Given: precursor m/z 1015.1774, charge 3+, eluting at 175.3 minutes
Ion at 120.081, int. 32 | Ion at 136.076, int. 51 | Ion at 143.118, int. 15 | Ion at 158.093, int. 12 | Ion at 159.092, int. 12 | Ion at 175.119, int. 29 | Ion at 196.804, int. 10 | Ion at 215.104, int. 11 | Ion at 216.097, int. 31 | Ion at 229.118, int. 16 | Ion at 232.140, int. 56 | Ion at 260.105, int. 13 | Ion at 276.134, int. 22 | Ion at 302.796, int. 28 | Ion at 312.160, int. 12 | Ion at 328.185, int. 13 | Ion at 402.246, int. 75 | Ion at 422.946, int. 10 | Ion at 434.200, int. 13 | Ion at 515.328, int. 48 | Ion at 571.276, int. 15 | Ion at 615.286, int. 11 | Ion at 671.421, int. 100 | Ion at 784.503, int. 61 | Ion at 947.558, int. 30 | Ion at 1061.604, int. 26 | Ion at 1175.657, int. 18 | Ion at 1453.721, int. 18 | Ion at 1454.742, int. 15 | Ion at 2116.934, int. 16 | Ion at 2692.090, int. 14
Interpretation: VDLEGTFQMQISQLDYNNYLGVIGIGR
Est. probability: 90%
Next best: nothing close
Elemental formula: C135H211N35O43S | Share of listed intensity explained: 81% | Cleavages seen: 12 of 26 | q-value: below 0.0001 | Taxon: Proteus mirabilis | Precursor neutral mass: 3042.510 Da
Ion assignments:
mz,ion
175.119,y1
232.140,y2
402.246,y4
515.328,y5
671.421,y7
784.503,y8
947.558,y9
1061.604,y10
1175.657,y11
1453.721,y13
215.104,b2
328.185,b3
158.093,y1-NH3
216.097,internal SQ
229.118,internal DL
260.105,internal QM
276.134,internal FQ
434.200,internal GTFQ
120.081,immonium F
136.076,immonium Y

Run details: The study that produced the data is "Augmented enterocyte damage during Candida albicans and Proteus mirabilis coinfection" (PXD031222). Species in the dataset: Candida albicans and Proteus mirabilis HI4320. Experimental condition: strain: HI4320; medium: KBM cell culture medium; treatment: none (unconditioned medium); time: 5 h. Peptides were produced with trypsin as the protease. Data were collected on Q Exactive HF.